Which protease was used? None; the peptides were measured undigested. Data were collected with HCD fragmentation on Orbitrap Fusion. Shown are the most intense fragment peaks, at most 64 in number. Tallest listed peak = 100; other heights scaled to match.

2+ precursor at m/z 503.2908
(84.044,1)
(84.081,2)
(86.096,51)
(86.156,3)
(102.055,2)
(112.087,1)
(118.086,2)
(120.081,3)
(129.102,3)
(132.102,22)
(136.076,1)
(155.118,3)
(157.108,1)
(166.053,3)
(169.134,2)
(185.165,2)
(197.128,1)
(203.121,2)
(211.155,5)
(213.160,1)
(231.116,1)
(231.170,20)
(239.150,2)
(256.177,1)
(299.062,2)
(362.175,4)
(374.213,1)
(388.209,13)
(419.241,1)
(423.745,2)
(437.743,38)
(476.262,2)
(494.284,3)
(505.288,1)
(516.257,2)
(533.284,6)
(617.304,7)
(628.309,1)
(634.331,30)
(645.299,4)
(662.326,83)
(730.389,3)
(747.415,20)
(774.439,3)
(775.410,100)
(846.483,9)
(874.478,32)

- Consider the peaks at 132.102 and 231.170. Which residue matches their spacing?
  With a residue mass of 99.068, valine (V) matches the gap of 99.068.

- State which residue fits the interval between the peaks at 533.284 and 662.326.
  With a residue mass of 129.043, glutamate (E) matches the gap of 129.042.

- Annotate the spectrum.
  132.102 [y1]; 231.170 [y2]; 256.177 [b2]; 419.241 [b3]; 476.262 [b4]; 533.284 [b5]; 662.326 [b6]; 775.410 [b7]; 388.209 [b7++]; 874.478 [b8]; 437.743 [b8++]; 213.160 [y2-H2O]; 239.150 [b2-NH3]; 516.257 [b5-NH3]; 645.299 [b6-NH3]; 505.288 [a5]; 634.331 [a6]; 747.415 [a7]; 846.483 [a8]; 494.284 [parent-H2O++]; 84.044 [immonium E-H2O]; 86.096 [immonium L/I]; 102.055 [immonium E]; 112.087 [immonium R-NH3]; 136.076 [immonium Y]

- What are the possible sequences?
  * RVYGGEIVL (0.99)

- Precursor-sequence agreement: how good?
  Using the theoretical m/z of 503.2900, one obtains an error of +1.6 ppm.